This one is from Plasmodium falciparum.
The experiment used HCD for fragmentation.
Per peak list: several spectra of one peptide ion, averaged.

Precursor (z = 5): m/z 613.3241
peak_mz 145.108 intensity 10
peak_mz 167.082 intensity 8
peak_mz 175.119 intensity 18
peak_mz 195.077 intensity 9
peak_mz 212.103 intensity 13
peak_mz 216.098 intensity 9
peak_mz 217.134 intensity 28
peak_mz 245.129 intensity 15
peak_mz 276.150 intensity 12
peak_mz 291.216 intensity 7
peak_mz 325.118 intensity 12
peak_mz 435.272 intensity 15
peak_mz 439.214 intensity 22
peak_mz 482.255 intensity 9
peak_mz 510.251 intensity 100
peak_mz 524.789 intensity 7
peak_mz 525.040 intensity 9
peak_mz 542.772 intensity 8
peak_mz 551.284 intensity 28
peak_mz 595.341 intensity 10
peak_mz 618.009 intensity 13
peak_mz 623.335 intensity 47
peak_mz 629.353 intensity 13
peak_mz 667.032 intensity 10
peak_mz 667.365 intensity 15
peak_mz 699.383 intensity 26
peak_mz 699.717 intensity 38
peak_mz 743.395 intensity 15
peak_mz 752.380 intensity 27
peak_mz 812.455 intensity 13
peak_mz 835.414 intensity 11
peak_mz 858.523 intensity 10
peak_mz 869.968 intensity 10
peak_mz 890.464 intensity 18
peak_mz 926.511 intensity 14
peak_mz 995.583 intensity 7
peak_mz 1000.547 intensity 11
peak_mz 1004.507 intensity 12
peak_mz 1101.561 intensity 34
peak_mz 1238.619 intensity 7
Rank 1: [+144.1021]-MYALETNPFLDLK[+144.1021]HPNFNGHFIR, 99%
Chemical formula: C137[13C]6H212N36[15N]2O35S
Interpreted peaks: {"y_1": 175.119, "y_3": 435.272, "y_5": 629.353, "y_6": 743.395, "y_7": 890.464, "y_8": 1004.507, "y_9": 1101.561, "y_9(2+)": 551.284, "y_10": 1238.619, "y_12(2+)": 812.455, "y_13(2+)": 869.968, "y_14(2+)": 926.511, "y_14(3+)": 618.009, "y_15(3+)": 667.032, "y_16(3+)": 699.383, "b_1": 276.150, "b_2": 439.214, "b_3": 510.251, "b_4": 623.335, "b_5": 752.380, "y_9-NH3(2+)": 542.772, "b_6-H2O": 835.414, "a_3": 482.255, "a_4": 595.341, "int. NP": 212.103, "int. TN": 216.098, "int. PF-CO": 217.134, "int. PF": 245.129, "int. PFLDLK[+144.1021]": 858.523, "cleaved tag": 145.108, "y_15(3+) 13C": 667.365, "y_16(3+) 13C": 699.717}